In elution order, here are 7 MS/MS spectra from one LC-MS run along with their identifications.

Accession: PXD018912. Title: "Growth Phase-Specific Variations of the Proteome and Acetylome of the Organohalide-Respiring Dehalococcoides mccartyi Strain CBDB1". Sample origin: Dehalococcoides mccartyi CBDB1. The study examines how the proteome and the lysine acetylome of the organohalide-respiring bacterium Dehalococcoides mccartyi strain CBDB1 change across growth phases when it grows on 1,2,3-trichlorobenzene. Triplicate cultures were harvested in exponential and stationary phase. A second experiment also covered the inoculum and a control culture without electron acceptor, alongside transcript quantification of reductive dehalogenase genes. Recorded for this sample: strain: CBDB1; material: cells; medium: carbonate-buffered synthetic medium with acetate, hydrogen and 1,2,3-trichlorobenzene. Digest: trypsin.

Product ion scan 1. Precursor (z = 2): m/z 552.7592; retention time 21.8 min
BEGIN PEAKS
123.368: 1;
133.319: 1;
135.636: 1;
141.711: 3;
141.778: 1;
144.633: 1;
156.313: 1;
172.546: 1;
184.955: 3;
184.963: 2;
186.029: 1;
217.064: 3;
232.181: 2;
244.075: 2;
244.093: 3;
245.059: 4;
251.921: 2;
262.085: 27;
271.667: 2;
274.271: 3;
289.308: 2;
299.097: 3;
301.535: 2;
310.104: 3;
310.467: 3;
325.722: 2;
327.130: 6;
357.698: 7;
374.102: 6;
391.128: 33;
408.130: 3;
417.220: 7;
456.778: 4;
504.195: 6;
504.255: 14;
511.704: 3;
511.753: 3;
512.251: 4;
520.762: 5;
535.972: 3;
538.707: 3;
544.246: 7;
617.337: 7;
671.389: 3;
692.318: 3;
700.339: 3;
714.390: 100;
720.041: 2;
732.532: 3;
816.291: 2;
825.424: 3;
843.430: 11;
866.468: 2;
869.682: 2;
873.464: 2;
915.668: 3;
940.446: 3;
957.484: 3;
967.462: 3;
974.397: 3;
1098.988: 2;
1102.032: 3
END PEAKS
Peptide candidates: {"M(ox)NEPLSGNAR": "99%"}
Modified residues: oxidation on M1; Formula: C43H73N15O17S; Calculated monoisotopic mass: 1103.5030 Da
Interpreted peaks:
BEGIN PEAKS
123.368: 1 <?>;
133.319: 1 <?>;
135.636: 1 <?>;
141.711: 3 <?>;
141.778: 1 <?>;
144.633: 1 <?>;
156.313: 1 <?>;
172.546: 1 <?>;
184.955: 3 <?>;
184.963: 2 <?>;
186.029: 1 <?>;
217.064: 3 <?>;
232.181: 2 <?>;
244.075: 2 <b2-H2O>;
244.093: 3 <internal NE>;
245.059: 4 <b2-NH3>;
251.921: 2 <?>;
262.085: 27 <b2>;
271.667: 2 <?>;
274.271: 3 <?>;
289.308: 2 <?>;
299.097: 3 <?>;
301.535: 2 <?>;
310.104: 3 <?>;
310.467: 3 <?>;
325.722: 2 <?>;
327.130: 6 <b3-CH4SO>;
357.698: 7 <y7²⁺>;
374.102: 6 <b3-NH3>;
391.128: 33 <b3>;
408.130: 3 <?>;
417.220: 7 <y4>;
456.778: 4 <?>;
504.195: 6 <?>;
504.255: 14 <y5>;
511.704: 3 <?>;
511.753: 3 <?>;
512.251: 4 <?>;
520.762: 5 <precursor-CH4SO²⁺>;
535.972: 3 <?>;
538.707: 3 <?>;
544.246: 7 <precursor-NH3²⁺>;
617.337: 7 <y6>;
671.389: 3 <?>;
692.318: 3 <?>;
700.339: 3 <?>;
714.390: 100 <y7>;
720.041: 2 <?>;
732.532: 3 <?>;
816.291: 2 <?>;
825.424: 3 <y8-H2O>;
843.430: 11 <y8>;
866.468: 2 <?>;
869.682: 2 <?>;
873.464: 2 <?>;
915.668: 3 <?>;
940.446: 3 <y9-NH3>;
957.484: 3 <y9>;
967.462: 3 <?>;
974.397: 3 <?>;
1098.988: 2 <?>;
1102.032: 3 <?>
END PEAKS

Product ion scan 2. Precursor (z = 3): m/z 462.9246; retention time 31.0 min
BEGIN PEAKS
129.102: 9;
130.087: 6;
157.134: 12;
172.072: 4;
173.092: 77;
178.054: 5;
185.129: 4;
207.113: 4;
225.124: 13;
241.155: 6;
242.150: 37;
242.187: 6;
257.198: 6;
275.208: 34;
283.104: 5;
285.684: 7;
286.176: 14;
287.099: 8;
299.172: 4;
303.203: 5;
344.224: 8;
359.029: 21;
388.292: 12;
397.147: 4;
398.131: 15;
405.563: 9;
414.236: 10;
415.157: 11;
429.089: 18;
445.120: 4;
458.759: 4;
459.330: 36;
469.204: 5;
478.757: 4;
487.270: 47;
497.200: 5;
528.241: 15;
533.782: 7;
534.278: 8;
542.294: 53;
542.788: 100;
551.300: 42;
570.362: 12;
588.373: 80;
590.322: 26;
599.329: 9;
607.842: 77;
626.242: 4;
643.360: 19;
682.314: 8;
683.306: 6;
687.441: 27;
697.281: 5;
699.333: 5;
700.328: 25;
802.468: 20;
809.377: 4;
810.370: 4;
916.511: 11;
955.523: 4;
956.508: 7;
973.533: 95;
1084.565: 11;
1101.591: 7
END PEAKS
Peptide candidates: {"TALQGNDVEAIKK": "99%"}
Modified residues: none; Formula: C59H103N17O21; Calculated monoisotopic mass: 1385.7514 Da
Interpreted peaks:
BEGIN PEAKS
129.102: 9 <y1-H2O>;
130.087: 6 <y1-NH3>;
157.134: 12 <internal AL-CO>;
172.072: 4 <internal GN>;
173.092: 77 <b2>;
178.054: 5 <?>;
185.129: 4 <internal AL>;
207.113: 4 <?>;
225.124: 13 <?>;
241.155: 6 <?>;
242.150: 37 <internal LQ>;
242.187: 6 <internal IK>;
257.198: 6 <y2-H2O>;
275.208: 34 <y2>;
283.104: 5 <?>;
285.684: 7 <y5-H2O²⁺>;
286.176: 14 <b3>;
287.099: 8 <internal GND>;
299.172: 4 <internal LQG>;
303.203: 5 <?>;
344.224: 8 <y6²⁺>;
359.029: 21 <?>;
388.292: 12 <y3>;
397.147: 4 <?>;
398.131: 15 <?>;
405.563: 9 <y11³⁺>;
414.236: 10 <b4>;
415.157: 11 <internal QGND>;
429.089: 18 <?>;
445.120: 4 <?>;
458.759: 4 <y8²⁺>;
459.330: 36 <y4>;
469.204: 5 <?>;
478.757: 4 <y9-NH3²⁺>;
487.270: 47 <y9²⁺>;
497.200: 5 <?>;
528.241: 15 <?>;
533.782: 7 <?>;
534.278: 8 <?>;
542.294: 53 <y10-H2O²⁺>;
542.788: 100 <y10-NH3²⁺>;
551.300: 42 <y10²⁺>;
570.362: 12 <y5-H2O>;
588.373: 80 <y5>;
590.322: 26 <?>;
599.329: 9 <y11-NH3²⁺>;
607.842: 77 <y11²⁺>;
626.242: 4 <?>;
643.360: 19 <y12²⁺>;
682.314: 8 <b7-H2O>;
683.306: 6 <b7-NH3>;
687.441: 27 <y6>;
697.281: 5 <?>;
699.333: 5 <?>;
700.328: 25 <b7>;
802.468: 20 <y7>;
809.377: 4 <?>;
810.370: 4 <?>;
916.511: 11 <y8>;
955.523: 4 <y9-H2O>;
956.508: 7 <y9-NH3>;
973.533: 95 <y9>;
1084.565: 11 <y10-NH3>;
1101.591: 7 <y10>
END PEAKS

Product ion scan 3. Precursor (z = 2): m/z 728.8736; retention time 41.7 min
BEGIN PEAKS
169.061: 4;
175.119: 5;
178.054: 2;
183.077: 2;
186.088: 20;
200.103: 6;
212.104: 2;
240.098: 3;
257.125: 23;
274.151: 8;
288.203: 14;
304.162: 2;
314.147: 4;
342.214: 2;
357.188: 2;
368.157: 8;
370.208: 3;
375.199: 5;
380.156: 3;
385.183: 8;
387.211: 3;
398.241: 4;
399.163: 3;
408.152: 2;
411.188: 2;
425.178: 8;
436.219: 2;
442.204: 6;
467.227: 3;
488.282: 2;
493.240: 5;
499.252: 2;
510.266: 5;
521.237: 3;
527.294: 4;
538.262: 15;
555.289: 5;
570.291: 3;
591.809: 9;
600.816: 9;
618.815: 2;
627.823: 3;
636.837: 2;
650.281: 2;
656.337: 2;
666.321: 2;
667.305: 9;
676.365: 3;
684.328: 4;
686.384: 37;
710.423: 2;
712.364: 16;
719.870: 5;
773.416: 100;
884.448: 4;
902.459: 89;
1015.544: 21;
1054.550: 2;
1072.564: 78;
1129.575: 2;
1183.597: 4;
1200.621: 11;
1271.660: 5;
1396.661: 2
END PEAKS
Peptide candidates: {"ANAQGIEPSTLAER": "99%"}
Modified residues: none; Formula: C60H101N19O23; Calculated monoisotopic mass: 1455.7318 Da
Interpreted peaks:
BEGIN PEAKS
169.061: 4 <b2-NH3>;
175.119: 5 <y1>;
178.054: 2 <?>;
183.077: 2 <?>;
186.088: 20 <b2>;
200.103: 6 <internal AQ>;
212.104: 2 <?>;
240.098: 3 <b3-NH3>;
257.125: 23 <b3>;
274.151: 8 <?>;
288.203: 14 <?>;
304.162: 2 <y2>;
314.147: 4 <internal NAQ>;
342.214: 2 <?>;
357.188: 2 <y3-H2O>;
368.157: 8 <b4-NH3>;
370.208: 3 <internal AQGI>;
375.199: 5 <y3>;
380.156: 3 <?>;
385.183: 8 <b4>;
387.211: 3 <y7²⁺>;
398.241: 4 <?>;
399.163: 3 <?>;
408.152: 2 <?>;
411.188: 2 <?>;
425.178: 8 <b5-NH3>;
436.219: 2 <?>;
442.204: 6 <b5>;
467.227: 3 <?>;
488.282: 2 <y4>;
493.240: 5 <?>;
499.252: 2 <?>;
510.266: 5 <?>;
521.237: 3 <?>;
527.294: 4 <a6>;
538.262: 15 <b6-NH3>;
555.289: 5 <b6>;
570.291: 3 <?>;
591.809: 9 <y11-H2O²⁺>;
600.816: 9 <y11²⁺>;
618.815: 2 <?>;
627.823: 3 <y12-NH3²⁺>;
636.837: 2 <?>;
650.281: 2 <?>;
656.337: 2 <a7>;
666.321: 2 <b7-H2O>;
667.305: 9 <b7-NH3>;
676.365: 3 <y6>;
684.328: 4 <b7>;
686.384: 37 <?>;
710.423: 2 <?>;
712.364: 16 <?>;
719.870: 5 <precursor-H2O²⁺>;
773.416: 100 <y7>;
884.448: 4 <y8-H2O>;
902.459: 89 <y8>;
1015.544: 21 <y9>;
1054.550: 2 <y10-H2O>;
1072.564: 78 <y10>;
1129.575: 2 <?>;
1183.597: 4 <y11-NH3>;
1200.621: 11 <y11>;
1271.660: 5 <y12>;
1396.661: 2 <?>
END PEAKS

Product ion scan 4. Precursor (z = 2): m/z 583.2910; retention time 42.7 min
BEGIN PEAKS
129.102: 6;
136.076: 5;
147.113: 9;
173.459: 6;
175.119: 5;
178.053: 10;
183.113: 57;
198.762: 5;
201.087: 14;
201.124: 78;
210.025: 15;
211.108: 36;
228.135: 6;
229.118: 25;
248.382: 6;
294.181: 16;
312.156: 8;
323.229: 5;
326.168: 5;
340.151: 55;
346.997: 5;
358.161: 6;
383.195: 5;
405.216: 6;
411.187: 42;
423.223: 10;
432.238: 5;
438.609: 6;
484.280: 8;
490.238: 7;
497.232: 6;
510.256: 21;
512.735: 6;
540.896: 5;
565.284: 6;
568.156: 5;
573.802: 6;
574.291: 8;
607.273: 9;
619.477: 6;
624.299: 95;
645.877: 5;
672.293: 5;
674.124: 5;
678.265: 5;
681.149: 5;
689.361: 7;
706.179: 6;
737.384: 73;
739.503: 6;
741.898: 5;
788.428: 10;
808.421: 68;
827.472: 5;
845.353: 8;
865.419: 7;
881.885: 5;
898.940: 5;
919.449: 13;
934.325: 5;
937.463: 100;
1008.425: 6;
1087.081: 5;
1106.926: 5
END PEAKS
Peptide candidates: {"EVEAINSEFK": "99%"}
Modified residues: none; Formula: C51H80N12O19; Calculated monoisotopic mass: 1164.5663 Da
Interpreted peaks:
BEGIN PEAKS
129.102: 6 <y1-H2O>;
136.076: 5 <?>;
147.113: 9 <y1>;
173.459: 6 <?>;
175.119: 5 <?>;
178.053: 10 <?>;
183.113: 57 <?>;
198.762: 5 <?>;
201.087: 14 <internal EA>;
201.124: 78 <a2>;
210.025: 15 <?>;
211.108: 36 <b2-H2O>;
228.135: 6 <internal IN>;
229.118: 25 <b2>;
248.382: 6 <?>;
294.181: 16 <y2>;
312.156: 8 <?>;
323.229: 5 <?>;
326.168: 5 <?>;
340.151: 55 <b3-H2O>;
346.997: 5 <?>;
358.161: 6 <b3>;
383.195: 5 <?>;
405.216: 6 <y3-H2O>;
411.187: 42 <b4-H2O>;
423.223: 10 <y3>;
432.238: 5 <?>;
438.609: 6 <?>;
484.280: 8 <?>;
490.238: 7 <?>;
497.232: 6 <?>;
510.256: 21 <y4>;
512.735: 6 <?>;
540.896: 5 <?>;
565.284: 6 <?>;
568.156: 5 <?>;
573.802: 6 <?>;
574.291: 8 <precursor-H2O²⁺>;
607.273: 9 <y5-NH3>;
619.477: 6 <?>;
624.299: 95 <y5>;
645.877: 5 <?>;
672.293: 5 <?>;
674.124: 5 <?>;
678.265: 5 <?>;
681.149: 5 <?>;
689.361: 7 <?>;
706.179: 6 <?>;
737.384: 73 <y6>;
739.503: 6 <?>;
741.898: 5 <?>;
788.428: 10 <?>;
808.421: 68 <y7>;
827.472: 5 <?>;
845.353: 8 <?>;
865.419: 7 <?>;
881.885: 5 <?>;
898.940: 5 <?>;
919.449: 13 <y8-H2O>;
934.325: 5 <?>;
937.463: 100 <y8>;
1008.425: 6 <?>;
1087.081: 5 <?>;
1106.926: 5 <?>
END PEAKS

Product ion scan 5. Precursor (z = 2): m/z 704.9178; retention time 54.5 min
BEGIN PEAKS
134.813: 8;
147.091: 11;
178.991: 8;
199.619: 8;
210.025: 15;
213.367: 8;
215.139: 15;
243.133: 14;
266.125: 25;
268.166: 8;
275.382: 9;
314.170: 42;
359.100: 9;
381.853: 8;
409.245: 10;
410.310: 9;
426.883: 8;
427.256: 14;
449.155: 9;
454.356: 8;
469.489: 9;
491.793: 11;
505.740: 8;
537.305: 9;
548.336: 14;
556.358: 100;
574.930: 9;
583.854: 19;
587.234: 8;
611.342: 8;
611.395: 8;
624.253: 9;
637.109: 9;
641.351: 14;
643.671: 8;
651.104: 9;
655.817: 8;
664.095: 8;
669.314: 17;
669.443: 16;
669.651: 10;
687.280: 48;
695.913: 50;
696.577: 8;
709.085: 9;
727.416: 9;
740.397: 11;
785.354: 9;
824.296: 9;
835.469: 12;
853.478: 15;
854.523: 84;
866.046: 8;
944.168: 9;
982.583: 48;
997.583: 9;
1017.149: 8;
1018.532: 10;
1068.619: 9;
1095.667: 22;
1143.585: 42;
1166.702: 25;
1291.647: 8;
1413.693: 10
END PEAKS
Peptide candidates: {"ELALQGQIPGVRK": "99%"}
Modified residues: none; Formula: C62H109N19O18; Calculated monoisotopic mass: 1407.8198 Da
Interpreted peaks:
BEGIN PEAKS
134.813: 8 <?>;
147.091: 11 <?>;
178.991: 8 <?>;
199.619: 8 <?>;
210.025: 15 <?>;
213.367: 8 <?>;
215.139: 15 <a2>;
243.133: 14 <b2>;
266.125: 25 <?>;
268.166: 8 <internal IPG>;
275.382: 9 <?>;
314.170: 42 <b3>;
359.100: 9 <?>;
381.853: 8 <?>;
409.245: 10 <b4-H2O>;
410.310: 9 <?>;
426.883: 8 <?>;
427.256: 14 <b4>;
449.155: 9 <?>;
454.356: 8 <?>;
469.489: 9 <?>;
491.793: 11 <y9²⁺>;
505.740: 8 <?>;
537.305: 9 <b5-H2O>;
548.336: 14 <y10²⁺>;
556.358: 100 <y5>;
574.930: 9 <?>;
583.854: 19 <y11²⁺>;
587.234: 8 <?>;
611.342: 8 <?>;
611.395: 8 <?>;
624.253: 9 <?>;
637.109: 9 <?>;
641.351: 14 <?>;
643.671: 8 <?>;
651.104: 9 <?>;
655.817: 8 <?>;
664.095: 8 <?>;
669.314: 17 <?>;
669.443: 16 <y6>;
669.651: 10 <?>;
687.280: 48 <?>;
695.913: 50 <precursor-H2O²⁺>;
696.577: 8 <?>;
709.085: 9 <?>;
727.416: 9 <?>;
740.397: 11 <b7>;
785.354: 9 <?>;
824.296: 9 <?>;
835.469: 12 <b8-H2O>;
853.478: 15 <b8>;
854.523: 84 <y8>;
866.046: 8 <?>;
944.168: 9 <?>;
982.583: 48 <y9>;
997.583: 9 <?>;
1017.149: 8 <?>;
1018.532: 10 <?>;
1068.619: 9 <?>;
1095.667: 22 <y10>;
1143.585: 42 <?>;
1166.702: 25 <y11>;
1291.647: 8 <?>;
1413.693: 10 <?>
END PEAKS

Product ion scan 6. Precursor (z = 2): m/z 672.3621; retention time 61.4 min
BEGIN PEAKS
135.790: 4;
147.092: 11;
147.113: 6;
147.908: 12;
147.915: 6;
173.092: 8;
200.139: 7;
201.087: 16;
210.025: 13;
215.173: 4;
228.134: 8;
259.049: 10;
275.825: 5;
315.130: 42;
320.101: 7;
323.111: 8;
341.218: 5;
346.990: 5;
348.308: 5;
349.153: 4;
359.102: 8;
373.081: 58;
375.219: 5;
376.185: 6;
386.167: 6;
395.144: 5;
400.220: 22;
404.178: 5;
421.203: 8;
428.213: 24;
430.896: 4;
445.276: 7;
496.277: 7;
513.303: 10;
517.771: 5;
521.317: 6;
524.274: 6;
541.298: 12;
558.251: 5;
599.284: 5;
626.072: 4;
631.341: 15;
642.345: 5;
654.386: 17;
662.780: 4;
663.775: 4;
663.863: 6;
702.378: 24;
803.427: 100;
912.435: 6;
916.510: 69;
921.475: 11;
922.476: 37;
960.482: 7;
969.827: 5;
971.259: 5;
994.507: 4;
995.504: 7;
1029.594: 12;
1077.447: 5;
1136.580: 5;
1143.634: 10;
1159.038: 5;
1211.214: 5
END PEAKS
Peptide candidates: {"AENLLTAADQAVK": "99%"}
Modified residues: none; Formula: C57H98N16O21; Calculated monoisotopic mass: 1342.7092 Da
Interpreted peaks:
BEGIN PEAKS
135.790: 4 <?>;
147.092: 11 <?>;
147.113: 6 <y1>;
147.908: 12 <?>;
147.915: 6 <?>;
173.092: 8 <a2>;
200.139: 7 <internal NL-CO>;
201.087: 16 <b2>;
210.025: 13 <?>;
215.173: 4 <?>;
228.134: 8 <internal NL>;
259.049: 10 <?>;
275.825: 5 <?>;
315.130: 42 <b3>;
320.101: 7 <?>;
323.111: 8 <?>;
341.218: 5 <internal NLL>;
346.990: 5 <?>;
348.308: 5 <?>;
349.153: 4 <?>;
359.102: 8 <?>;
373.081: 58 <?>;
375.219: 5 <?>;
376.185: 6 <?>;
386.167: 6 <internal AADQ>;
395.144: 5 <?>;
400.220: 22 <a4>;
404.178: 5 <?>;
421.203: 8 <?>;
428.213: 24 <b4>;
430.896: 4 <?>;
445.276: 7 <y4>;
496.277: 7 <?>;
513.303: 10 <a5>;
517.771: 5 <?>;
521.317: 6 <?>;
524.274: 6 <b5-NH3>;
541.298: 12 <b5>;
558.251: 5 <?>;
599.284: 5 <?>;
626.072: 4 <?>;
631.341: 15 <y6>;
642.345: 5 <b6>;
654.386: 17 <?>;
662.780: 4 <?>;
663.775: 4 <?>;
663.863: 6 <?>;
702.378: 24 <y7>;
803.427: 100 <y8>;
912.435: 6 <?>;
916.510: 69 <y9>;
921.475: 11 <?>;
922.476: 37 <?>;
960.482: 7 <?>;
969.827: 5 <?>;
971.259: 5 <?>;
994.507: 4 <?>;
995.504: 7 <?>;
1029.594: 12 <y10>;
1077.447: 5 <?>;
1136.580: 5 <?>;
1143.634: 10 <y11>;
1159.038: 5 <?>;
1211.214: 5 <?>
END PEAKS

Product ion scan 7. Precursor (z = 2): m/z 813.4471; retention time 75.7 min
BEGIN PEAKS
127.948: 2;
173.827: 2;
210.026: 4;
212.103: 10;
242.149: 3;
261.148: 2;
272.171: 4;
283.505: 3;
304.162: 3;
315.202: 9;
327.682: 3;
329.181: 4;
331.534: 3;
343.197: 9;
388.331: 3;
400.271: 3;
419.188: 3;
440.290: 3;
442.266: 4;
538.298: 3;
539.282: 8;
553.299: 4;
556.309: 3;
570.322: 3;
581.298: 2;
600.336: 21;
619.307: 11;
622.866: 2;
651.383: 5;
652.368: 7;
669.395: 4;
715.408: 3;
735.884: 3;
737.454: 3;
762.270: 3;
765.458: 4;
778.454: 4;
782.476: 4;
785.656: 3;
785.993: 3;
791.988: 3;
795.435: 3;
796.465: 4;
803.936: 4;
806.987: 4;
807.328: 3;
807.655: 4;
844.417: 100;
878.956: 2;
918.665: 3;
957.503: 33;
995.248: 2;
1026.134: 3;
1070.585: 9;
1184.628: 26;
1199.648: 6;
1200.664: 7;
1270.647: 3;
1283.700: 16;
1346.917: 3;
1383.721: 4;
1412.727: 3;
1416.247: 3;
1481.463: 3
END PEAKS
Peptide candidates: {"GTAIVNLIPVTQDER": "99%"}
Modified residues: none; Formula: C70H120N20O24; Calculated monoisotopic mass: 1624.8784 Da
Interpreted peaks:
BEGIN PEAKS
127.948: 2 <?>;
173.827: 2 <?>;
210.026: 4 <?>;
212.103: 10 <b3-H2O>;
242.149: 3 <?>;
261.148: 2 <?>;
272.171: 4 <?>;
283.505: 3 <?>;
304.162: 3 <y2>;
315.202: 9 <a4>;
327.682: 3 <?>;
329.181: 4 <internal VTQ>;
331.534: 3 <?>;
343.197: 9 <b4>;
388.331: 3 <?>;
400.271: 3 <?>;
419.188: 3 <y3>;
440.290: 3 <internal IVNL>;
442.266: 4 <b5>;
538.298: 3 <b6-H2O>;
539.282: 8 <b6-NH3>;
553.299: 4 <?>;
556.309: 3 <b6>;
570.322: 3 <?>;
581.298: 2 <?>;
600.336: 21 <?>;
619.307: 11 <?>;
622.866: 2 <?>;
651.383: 5 <b7-H2O>;
652.368: 7 <b7-NH3>;
669.395: 4 <b7>;
715.408: 3 <?>;
735.884: 3 <?>;
737.454: 3 <?>;
762.270: 3 <?>;
765.458: 4 <b8-NH3>;
778.454: 4 <?>;
782.476: 4 <b8>;
785.656: 3 <?>;
785.993: 3 <?>;
791.988: 3 <?>;
795.435: 3 <?>;
796.465: 4 <?>;
803.936: 4 <?>;
806.987: 4 <?>;
807.328: 3 <?>;
807.655: 4 <?>;
844.417: 100 <y7>;
878.956: 2 <?>;
918.665: 3 <?>;
957.503: 33 <y8>;
995.248: 2 <?>;
1026.134: 3 <?>;
1070.585: 9 <y9>;
1184.628: 26 <y10>;
1199.648: 6 <?>;
1200.664: 7 <?>;
1270.647: 3 <?>;
1283.700: 16 <y11>;
1346.917: 3 <?>;
1383.721: 4 <?>;
1412.727: 3 <?>;
1416.247: 3 <?>;
1481.463: 3 <?>
END PEAKS